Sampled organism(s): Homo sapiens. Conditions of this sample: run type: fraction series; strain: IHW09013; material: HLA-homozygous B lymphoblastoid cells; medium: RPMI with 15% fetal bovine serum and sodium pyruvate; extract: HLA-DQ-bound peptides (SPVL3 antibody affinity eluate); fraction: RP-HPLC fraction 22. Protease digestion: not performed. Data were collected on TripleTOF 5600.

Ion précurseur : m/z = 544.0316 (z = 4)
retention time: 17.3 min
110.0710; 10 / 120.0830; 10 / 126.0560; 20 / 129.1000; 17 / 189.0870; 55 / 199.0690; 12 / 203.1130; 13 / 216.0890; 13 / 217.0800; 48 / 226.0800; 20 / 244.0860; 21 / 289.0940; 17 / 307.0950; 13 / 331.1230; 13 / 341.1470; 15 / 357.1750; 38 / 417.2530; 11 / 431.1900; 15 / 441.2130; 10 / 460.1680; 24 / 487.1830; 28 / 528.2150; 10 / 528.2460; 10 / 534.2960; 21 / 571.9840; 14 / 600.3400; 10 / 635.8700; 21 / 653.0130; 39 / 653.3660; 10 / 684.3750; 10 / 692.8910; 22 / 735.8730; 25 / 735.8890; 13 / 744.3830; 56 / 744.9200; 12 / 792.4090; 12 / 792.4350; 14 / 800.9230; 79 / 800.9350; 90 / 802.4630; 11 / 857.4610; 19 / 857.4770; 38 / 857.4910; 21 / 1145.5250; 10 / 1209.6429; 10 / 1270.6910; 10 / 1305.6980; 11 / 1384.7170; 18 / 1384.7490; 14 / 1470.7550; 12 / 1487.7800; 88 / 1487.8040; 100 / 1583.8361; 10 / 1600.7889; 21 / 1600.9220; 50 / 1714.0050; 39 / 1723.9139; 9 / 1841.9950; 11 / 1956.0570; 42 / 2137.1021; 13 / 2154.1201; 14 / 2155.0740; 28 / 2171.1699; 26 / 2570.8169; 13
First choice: SENEIICNALQRQKERLE - 0.99
Precursor error: +0.7 ppm
Matched intensity: 53%
Bond coverage: 10 of 17
Species: Homo sapiens
Measured neutral mass: 2172.097 Da
Order not shown by the fragments: S1-E2, L10-R12, Q13-E15, R16-E18
Assignments: 417.2530 y3 +RLE, 802.4630 y6 +QKE, 600.3400 y9 2+ +LQR, 1270.6910 y10 +A, 635.8700 y10 2+, 1384.7490 y11 +N, 692.8910 y11 2+, 1487.7800 y12 +C, 744.3830 y12 2+, 1600.9220 y13 +I, 800.9350 y13 2+, 534.2960 y13 3+, 1714.0050 y14 +I, 857.4770 y14 2+, 571.9840 y14 3+, 653.0130 y16 3+ +NE, 217.0800 b2 +SE, 331.1230 b3 +N, 460.1680 b4 +E, 684.3750 y11-NH3 2+, 1470.7550 y12-NH3, 735.8730 y12-NH3 2+, 1583.8361 y13-NH3, 792.4090 y13-NH3 2+, 199.0690 b2-H2O, 189.0870 a2, 289.0940 int(CNA), 357.1750 int(NEI)